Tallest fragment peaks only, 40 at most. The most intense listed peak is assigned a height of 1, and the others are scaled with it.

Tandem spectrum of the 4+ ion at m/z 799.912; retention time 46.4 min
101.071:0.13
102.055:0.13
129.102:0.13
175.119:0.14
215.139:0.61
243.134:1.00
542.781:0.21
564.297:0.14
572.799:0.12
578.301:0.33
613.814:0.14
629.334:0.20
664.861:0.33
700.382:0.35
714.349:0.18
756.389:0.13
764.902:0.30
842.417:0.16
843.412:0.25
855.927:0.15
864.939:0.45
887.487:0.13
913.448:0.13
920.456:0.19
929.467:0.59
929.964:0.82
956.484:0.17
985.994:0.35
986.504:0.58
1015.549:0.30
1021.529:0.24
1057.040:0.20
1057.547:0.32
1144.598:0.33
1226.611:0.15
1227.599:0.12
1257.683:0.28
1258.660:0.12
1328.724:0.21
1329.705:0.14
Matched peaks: 175.12 (y1 +R), 887.49 (y7), 1015.55 (y8 +Q), 1144.60 (y9 +E), 572.80 (y9(2+)), 1257.68 (y10 +L), 629.33 (y10(2+)), 1328.72 (y11 +A), 664.86 (y11(2+)), 700.38 (y12(2+) +A), 764.90 (y13(2+) +E), 864.94 (y15(2+) +EA), 929.47 (y16(2+) +E), 985.99 (y17(2+) +L), 1021.53 (y18(2+) +A), 1057.04 (y19(2+) +A), 243.13 (b2 +LE), 843.41 (b7), 956.48 (b8 +L), 542.78 (b9(2+) +Q), 578.30 (b10(2+) +A), 1226.61 (b11 +A), 613.81 (b11(2+)), 564.30 (y9-NH3(2+)), 756.39 (y13-NH3(2+)), 855.93 (y15-H2O(2+)), 920.46 (y16-H2O(2+)), 215.14 (a2), 101.07 (immonium Q), 102.06 (immonium E), 929.96 (y16(2+)+i), 986.50 (y17(2+)+i), 1057.55 (y19(2+)+i)
Proposed sequence: LEVEKDELQAALEEAEAALEQEENKVLR - 0.99
Calculated monoisotopic mass: 3195.6147 Da
Matched intensity: 91%
Cleavages seen: 16 of 27
Source protein: Myosin heavy chain, muscle (ANN_16030, A0ABQ8SHU0)
Residues whose order the peaks leave open: L1-E2, V3-E7, E14-A15, E22-L27

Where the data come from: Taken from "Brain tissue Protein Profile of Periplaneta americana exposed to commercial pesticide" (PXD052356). Sample from Periplaneta americana. Experimental condition: material: brain tissue; treatment: commercial pesticide (Laxman Rekha). For digestion, trypsin was used. MS2 spectra: HCD, acquired on Q Exactive.